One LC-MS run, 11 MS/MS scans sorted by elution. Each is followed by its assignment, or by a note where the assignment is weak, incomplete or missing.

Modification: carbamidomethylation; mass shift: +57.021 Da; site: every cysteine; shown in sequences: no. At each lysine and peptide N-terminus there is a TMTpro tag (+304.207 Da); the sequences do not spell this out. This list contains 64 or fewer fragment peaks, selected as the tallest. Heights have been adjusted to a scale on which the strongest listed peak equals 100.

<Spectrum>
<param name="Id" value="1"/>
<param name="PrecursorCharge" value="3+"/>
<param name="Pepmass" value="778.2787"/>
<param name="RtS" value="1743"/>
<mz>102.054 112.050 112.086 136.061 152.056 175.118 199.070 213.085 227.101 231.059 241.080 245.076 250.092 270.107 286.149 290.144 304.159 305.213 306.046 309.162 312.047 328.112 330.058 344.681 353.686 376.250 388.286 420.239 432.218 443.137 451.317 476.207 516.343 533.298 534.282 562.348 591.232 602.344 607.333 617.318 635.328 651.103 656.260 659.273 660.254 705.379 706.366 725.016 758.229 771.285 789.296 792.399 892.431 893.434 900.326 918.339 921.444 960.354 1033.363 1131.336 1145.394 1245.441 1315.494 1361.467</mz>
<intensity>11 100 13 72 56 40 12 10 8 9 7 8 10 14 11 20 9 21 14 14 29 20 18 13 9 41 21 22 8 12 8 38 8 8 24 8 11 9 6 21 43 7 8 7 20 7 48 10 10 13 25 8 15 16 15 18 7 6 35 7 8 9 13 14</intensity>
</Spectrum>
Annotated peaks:
175.118: y1 +R
290.144: y2 +D
476.207: y4 +GE
591.232: y5 +D
758.229: y6 +S[Phospho]
1131.336: y9 +DEE
420.239: b1 +N[Deamidated]
534.282: b2 +N
635.328: b3 +T
706.366: b4 +A
892.431: b6 +AD
660.254: y6-H3PO4
789.296: y7-H3PO4
918.339: y8-H3PO4
1033.363: y9-H3PO4
617.318: b3-H2O
607.333: a3
102.054: E immonium
112.086: R-NH3 immonium
305.213: intact tag
893.434: b6+i
Top candidate: N[Deamidated]NTAADT[Phospho]EDEES[Phospho]DGEDR (strong, 90%)

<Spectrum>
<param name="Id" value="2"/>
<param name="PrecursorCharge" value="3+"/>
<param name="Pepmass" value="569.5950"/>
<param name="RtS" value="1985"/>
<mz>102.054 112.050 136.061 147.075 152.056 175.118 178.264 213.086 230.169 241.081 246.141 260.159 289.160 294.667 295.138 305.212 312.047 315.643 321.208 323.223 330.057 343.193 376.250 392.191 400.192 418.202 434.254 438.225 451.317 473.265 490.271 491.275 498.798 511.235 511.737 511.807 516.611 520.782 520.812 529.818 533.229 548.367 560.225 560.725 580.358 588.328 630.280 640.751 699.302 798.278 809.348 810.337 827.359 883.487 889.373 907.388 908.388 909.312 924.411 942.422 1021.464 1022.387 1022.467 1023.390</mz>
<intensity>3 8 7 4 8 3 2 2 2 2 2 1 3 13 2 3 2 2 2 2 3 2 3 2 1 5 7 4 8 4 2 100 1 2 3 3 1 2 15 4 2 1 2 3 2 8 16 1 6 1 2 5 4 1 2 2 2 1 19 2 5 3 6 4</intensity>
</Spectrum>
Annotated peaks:
175.118: y1 +R
289.160: y2 +N
418.202: y3 +E
533.229: y4 +D
630.280: y5 +P
315.643: y5^2
1022.387: y8 +PQS[Phospho]
560.225: y9^2 +P
434.254: b1 +E
491.275: b2 +G
588.328: b3 +P
400.192: y3-H2O
699.302: y6-H3PO4
827.359: y7-H3PO4
924.411: y8-H3PO4
1021.464: y9-H3PO4
511.235: y9-H3PO4^2
473.265: b2-H2O
213.086: int. PD
102.054: E immonium
305.212: intact tag
1022.467: y9-H3PO4+i
Top candidate: EGPPPQS[Phospho]PDENR (very strong, 98%)

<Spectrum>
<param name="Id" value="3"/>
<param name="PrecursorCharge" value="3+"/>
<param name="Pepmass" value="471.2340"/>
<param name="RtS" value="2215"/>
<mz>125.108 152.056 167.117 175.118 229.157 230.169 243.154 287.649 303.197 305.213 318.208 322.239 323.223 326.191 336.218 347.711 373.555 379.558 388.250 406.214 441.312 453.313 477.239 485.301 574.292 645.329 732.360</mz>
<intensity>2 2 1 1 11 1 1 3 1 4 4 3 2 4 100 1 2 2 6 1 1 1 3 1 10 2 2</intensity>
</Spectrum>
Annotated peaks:
175.118: y1 +R
477.239: y4 +SQS
574.292: y5 +P
287.649: y5^2
645.329: y6 +A
732.360: y7 +S
485.301: b2-H3PO4
305.213: intact tag
Top candidate: T[Phospho]PPSAPSQSR (strong, 90%)

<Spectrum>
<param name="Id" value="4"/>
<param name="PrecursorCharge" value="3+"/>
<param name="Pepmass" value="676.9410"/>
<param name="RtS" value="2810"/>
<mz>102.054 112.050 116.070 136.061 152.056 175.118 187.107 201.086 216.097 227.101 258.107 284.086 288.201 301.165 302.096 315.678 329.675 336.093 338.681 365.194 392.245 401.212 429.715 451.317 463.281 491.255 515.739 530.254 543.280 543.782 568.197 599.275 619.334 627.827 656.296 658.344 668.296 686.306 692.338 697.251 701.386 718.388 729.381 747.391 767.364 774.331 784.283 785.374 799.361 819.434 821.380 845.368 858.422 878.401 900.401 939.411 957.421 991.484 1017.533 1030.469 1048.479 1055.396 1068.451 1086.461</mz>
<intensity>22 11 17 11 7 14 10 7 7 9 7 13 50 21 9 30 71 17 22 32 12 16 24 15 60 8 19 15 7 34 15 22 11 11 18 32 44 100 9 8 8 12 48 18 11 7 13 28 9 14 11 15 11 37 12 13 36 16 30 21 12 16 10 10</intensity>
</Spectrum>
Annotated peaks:
116.070: y1 +P
401.212: y3 +RE
530.254: y4 +E
697.251: y5 +S[Phospho]
784.283: y6 +S
1055.396: y9 +GDV
392.245: b1 +S
463.281: b2 +A
774.331: b5 +S[Phospho]SG
845.368: b6 +A
227.101: y2-H2O
599.275: y5-H3PO4
686.306: y6-H3PO4
785.374: y7-H3PO4
900.401: y8-H3PO4
957.421: y9-H3PO4
1086.461: y10-H3PO4
619.334: b4-H3PO4
747.391: b6-H3PO4
1048.479: b9-H3PO4
216.097: int. SGA
258.107: int. GAE
284.086: int. EGD-H2O
302.096: int. EGD
102.054: E immonium
Top candidate: SAS[Phospho]SGAEGDVSS[Phospho]EREP (weak, 50%); else SASS[Phospho]GAEGDVSS[Phospho]EREP (weak, 45%)

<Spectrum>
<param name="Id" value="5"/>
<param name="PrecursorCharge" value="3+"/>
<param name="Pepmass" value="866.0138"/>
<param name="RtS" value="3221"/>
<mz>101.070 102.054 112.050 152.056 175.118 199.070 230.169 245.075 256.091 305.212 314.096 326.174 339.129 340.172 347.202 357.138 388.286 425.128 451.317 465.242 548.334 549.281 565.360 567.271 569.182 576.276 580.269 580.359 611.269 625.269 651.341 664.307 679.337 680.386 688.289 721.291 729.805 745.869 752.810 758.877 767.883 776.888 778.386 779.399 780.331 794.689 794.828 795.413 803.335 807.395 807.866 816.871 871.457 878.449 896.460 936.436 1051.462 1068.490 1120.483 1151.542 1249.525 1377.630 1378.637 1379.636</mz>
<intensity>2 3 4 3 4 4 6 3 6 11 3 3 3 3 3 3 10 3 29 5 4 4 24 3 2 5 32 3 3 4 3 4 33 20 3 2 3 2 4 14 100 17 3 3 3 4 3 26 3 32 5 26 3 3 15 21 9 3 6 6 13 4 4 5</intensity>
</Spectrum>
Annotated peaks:
451.317: y1 +K
565.360: y2 +N
680.386: y3 +D
795.413: y4 +D
896.460: y5 +T
1249.525: y8 +GS[Phospho]E
625.269: y8^2
465.242: b1 +C
580.269: b2 +D
679.337: b3 +V
807.395: b4 +Q
936.436: b5 +E
1051.462: b6 +D
548.334: y2-NH3
778.386: y4-NH3
878.449: y5-H2O
1151.542: y8-H3PO4
576.276: y8-H3PO4^2
1120.483: b7-H3PO4
651.341: a3
779.399: a4
245.075: int. ED
101.070: Q immonium
102.054: E immonium
305.212: intact tag
Top candidate: CDVQEDS[Phospho]EGS[Phospho]ETDDNK (very strong, 98%)

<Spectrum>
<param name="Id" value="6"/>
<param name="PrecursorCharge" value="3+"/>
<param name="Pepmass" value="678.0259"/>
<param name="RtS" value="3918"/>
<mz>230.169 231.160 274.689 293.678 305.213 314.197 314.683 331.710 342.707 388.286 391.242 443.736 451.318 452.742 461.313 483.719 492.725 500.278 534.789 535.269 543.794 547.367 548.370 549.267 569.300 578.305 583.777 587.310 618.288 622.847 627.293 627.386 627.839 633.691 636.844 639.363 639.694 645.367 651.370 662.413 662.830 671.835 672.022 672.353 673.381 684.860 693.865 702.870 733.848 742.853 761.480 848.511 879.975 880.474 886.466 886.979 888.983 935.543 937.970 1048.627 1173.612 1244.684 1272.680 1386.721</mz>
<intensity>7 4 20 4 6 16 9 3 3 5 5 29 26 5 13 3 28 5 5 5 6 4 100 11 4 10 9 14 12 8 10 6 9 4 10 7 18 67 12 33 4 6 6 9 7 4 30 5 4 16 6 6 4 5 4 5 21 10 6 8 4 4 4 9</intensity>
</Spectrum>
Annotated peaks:
451.318: y1 +K
548.370: y2 +P
274.689: y2^2
662.413: y3 +N
331.710: y3^2
761.480: y4 +V
848.511: y5 +S
935.543: y6 +S
1048.627: y7 +I
461.313: b1 +R
231.160: b1^2
492.725: b6^2
549.267: b7^2 +I
742.853: b11^2
627.386: b3-H3PO4
314.197: b3-H3PO4^2
342.707: b4-H3PO4^2
886.466: b6-H3PO4
443.736: b6-H3PO4^2
483.719: b6-H2O^2
500.278: b7-H3PO4^2
543.794: b8-H3PO4^2
583.777: b8-H2O^2
1173.612: b9-H3PO4
587.310: b9-H3PO4^2
627.293: b9-H2O^2
1272.680: b10-H3PO4
636.844: b10-H3PO4^2
1386.721: b11-H3PO4
693.865: b11-H3PO4^2
733.848: b11-H2O^2
645.367: parent-H3PO4^3
672.022: parent-H2O^3
672.353: parent-NH3^3
305.213: intact tag
Top candidate: RPS[Phospho]GSDISSVNPK (very strong, 98%)

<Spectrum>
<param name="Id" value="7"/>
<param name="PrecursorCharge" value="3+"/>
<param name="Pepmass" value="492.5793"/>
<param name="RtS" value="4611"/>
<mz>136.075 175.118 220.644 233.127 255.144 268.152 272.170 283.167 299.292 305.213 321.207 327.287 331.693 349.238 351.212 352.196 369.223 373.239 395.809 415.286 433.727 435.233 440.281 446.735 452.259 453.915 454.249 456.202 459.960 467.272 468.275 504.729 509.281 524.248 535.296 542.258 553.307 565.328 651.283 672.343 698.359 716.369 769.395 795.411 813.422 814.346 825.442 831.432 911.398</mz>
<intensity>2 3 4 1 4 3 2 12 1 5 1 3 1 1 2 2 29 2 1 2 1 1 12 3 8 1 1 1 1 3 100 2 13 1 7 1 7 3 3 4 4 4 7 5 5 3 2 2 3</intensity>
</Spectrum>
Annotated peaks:
175.118: y1 +R
272.170: y2 +P
369.223: y3 +P
651.283: y5 +TT[Phospho]
814.346: y6 +Y
911.398: y7 +P
456.202: y7^2
504.729: y8^2 +P
468.275: b1 +Y
565.328: b2 +P
825.442: b4 +PY
255.144: y2-NH3
351.212: y3-H2O
352.196: y3-NH3
452.259: y4-H3PO4
553.307: y5-H3PO4
716.369: y6-H3PO4
813.422: y7-H3PO4
440.281: a1
136.075: Y immonium
305.213: intact tag
Top candidate: YPPYTT[Phospho]PPR (strong, 95%)

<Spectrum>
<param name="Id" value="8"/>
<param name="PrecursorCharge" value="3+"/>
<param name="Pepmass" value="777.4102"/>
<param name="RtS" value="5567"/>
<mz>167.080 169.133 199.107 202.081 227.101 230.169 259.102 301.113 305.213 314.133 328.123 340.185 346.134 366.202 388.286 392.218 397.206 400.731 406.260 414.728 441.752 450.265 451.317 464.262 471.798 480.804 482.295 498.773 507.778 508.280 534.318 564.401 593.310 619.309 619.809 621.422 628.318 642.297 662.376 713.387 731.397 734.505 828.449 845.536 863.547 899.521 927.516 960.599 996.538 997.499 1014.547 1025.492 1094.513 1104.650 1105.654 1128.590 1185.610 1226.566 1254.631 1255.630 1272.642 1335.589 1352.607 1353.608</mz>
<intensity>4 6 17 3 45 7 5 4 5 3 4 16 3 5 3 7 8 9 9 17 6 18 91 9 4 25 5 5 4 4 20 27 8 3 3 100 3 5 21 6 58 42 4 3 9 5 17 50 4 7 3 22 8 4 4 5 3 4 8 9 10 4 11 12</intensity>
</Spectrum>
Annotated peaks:
451.317: y1 +K
564.401: y2 +I
621.422: y3 +G
734.505: y4 +L
863.547: y5 +E
960.599: y6 +P
480.804: y6^2
1104.650: y8 +GS
406.260: b1 +T
534.318: b2 +Q
662.376: b3 +Q
1025.492: b6 +S[Phospho]PV
1226.566: b8 +SN
845.536: y5-H2O
471.798: y6-H2O^2
731.397: b4-H3PO4
828.449: b5-H3PO4
927.516: b6-H3PO4
1014.547: b7-H3PO4
1094.513: b7-H2O
1128.590: b8-H3PO4
1185.610: b9-H3PO4
1272.642: b10-H3PO4
1352.607: b10-H2O
997.499: a6
199.107: int. PE-CO
202.081: int. SN
227.101: int. PE
259.102: int. SNG
314.133: int. SPE
340.185: int. PEL
346.134: int. SNGS
397.206: int. PELG
305.213: intact tag
1105.654: y8+i
1353.608: b10-H2O+i
Top candidate: TQQS[Phospho]PVSNGSPELGIK (very strong, 99%)

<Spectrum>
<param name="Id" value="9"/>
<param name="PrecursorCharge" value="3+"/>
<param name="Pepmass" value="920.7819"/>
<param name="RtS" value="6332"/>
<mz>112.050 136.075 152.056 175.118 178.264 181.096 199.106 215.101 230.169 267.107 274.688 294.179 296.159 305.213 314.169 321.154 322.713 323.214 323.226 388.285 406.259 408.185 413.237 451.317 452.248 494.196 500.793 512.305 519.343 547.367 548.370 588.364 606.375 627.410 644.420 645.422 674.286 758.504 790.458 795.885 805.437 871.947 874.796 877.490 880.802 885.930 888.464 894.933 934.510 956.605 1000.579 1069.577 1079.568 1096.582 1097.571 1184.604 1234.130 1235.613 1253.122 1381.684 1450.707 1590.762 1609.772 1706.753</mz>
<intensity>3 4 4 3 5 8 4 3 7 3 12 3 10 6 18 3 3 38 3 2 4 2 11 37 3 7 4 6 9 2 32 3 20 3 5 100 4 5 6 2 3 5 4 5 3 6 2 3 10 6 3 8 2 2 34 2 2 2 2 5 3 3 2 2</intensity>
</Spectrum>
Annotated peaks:
451.317: y1 +K
548.370: y2 +P
274.688: y2^2
645.422: y3 +P
323.214: y3^2
758.504: y4 +L
956.605: y6 +PT
406.259: b1 +T
519.343: b2 +L
606.375: b3 +S
790.458: b5 +PS
877.490: b6 +S
934.510: b7 +G
1097.571: b8 +Y
1184.604: b9 +S
627.410: y3-H2O
588.364: b3-H2O
1079.568: b8-H2O
1381.684: b11-H3PO4
1706.753: b14-H3PO4
1069.577: a8
181.096: int. PT-H2O
199.106: int. PT
136.075: Y immonium
305.213: intact tag
Top candidate: TLSPSSGYSS[Phospho]QSGT[Phospho]PTLPPK (weak, 55%); else TLSPSSGYSS[Phospho]QS[Phospho]GTPTLPPK (very weak, 25%); else TLSPSSGYSSQS[Phospho]GT[Phospho]PTLPPK (very weak, 15%)

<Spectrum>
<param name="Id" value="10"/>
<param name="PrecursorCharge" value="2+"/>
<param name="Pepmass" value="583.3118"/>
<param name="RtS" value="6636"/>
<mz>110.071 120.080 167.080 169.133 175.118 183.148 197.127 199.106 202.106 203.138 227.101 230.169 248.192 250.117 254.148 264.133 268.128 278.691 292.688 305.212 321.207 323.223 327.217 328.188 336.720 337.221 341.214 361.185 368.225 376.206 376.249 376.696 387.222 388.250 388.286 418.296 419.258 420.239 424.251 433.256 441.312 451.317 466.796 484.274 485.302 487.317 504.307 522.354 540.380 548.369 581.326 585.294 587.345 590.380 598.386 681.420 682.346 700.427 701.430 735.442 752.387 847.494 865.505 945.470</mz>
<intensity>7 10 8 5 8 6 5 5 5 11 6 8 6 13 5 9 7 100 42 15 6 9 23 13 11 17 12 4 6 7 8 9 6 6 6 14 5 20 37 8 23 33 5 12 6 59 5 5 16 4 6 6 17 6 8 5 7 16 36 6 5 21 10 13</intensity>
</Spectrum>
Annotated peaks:
203.138: y2 +LA
387.222: y4 +PS
484.274: y5 +P
581.326: y6 +P
418.296: b1 +L
585.294: b2 +S[Phospho]
682.346: b3 +P
487.317: b2-H3PO4
681.420: b4-H3PO4
865.505: b6-H3PO4
945.470: b6-H2O
305.212: intact tag
Top candidate: LS[Phospho]PPPSLA (very strong, 99%)

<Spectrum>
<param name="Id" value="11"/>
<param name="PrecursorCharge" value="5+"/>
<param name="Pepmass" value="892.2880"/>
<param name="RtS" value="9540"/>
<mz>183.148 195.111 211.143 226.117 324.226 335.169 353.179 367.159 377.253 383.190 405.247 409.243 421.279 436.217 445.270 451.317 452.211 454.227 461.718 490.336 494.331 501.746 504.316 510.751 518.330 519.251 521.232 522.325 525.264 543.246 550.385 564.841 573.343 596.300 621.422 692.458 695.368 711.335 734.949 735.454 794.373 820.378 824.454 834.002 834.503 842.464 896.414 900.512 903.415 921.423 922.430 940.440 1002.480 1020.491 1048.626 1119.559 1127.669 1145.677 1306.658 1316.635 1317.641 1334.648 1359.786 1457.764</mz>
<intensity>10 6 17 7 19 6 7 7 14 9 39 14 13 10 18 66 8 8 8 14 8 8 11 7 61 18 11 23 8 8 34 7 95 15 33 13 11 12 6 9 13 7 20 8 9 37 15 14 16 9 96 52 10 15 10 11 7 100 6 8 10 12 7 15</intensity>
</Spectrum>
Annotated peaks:
451.317: y1 +K
550.385: y2 +V
621.422: y3 +A
692.458: y4 +A
1048.626: y8
1145.677: y9 +P
573.343: y9^2
734.949: y12^2 +PLL
834.002: y14^2 +PT
543.246: b2 +AS[Phospho]
711.335: b4 +PA
940.440: b6 +TQ
1457.764: b11
1127.669: y9-H2O
445.270: b2-H3PO4
794.373: b5-H2O
842.464: b6-H3PO4
922.430: b6-H2O
1359.786: b11-H3PO4
183.148: int. PL-CO
195.111: int. PP
211.143: int. PL
226.117: int. QP
324.226: int. PLL
353.179: int. TPGP
367.159: int. PGPD
383.190: int. PPST
405.247: int. PPPL
409.243: int. PTPL
421.279: int. PPLL
454.227: int. PPSAT
518.330: int. PPPLL
522.325: int. PTPLL
525.264: int. PPSATA
735.454: y12^2+i
834.503: y14^2+i
Top candidate: AS[Phospho]PATQPPPLLPPSTPGPDATVVGSAPTPLLPPSATAAVK (strong, 90%)

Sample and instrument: TMT-labelled peptides enriched for phosphopeptides (pS/pT/pY), fractionated, analysed by LC-MS with a 180 min gradient. The sample: fraction: 1. Cleaved with trypsin. The fragmentation method was HCD.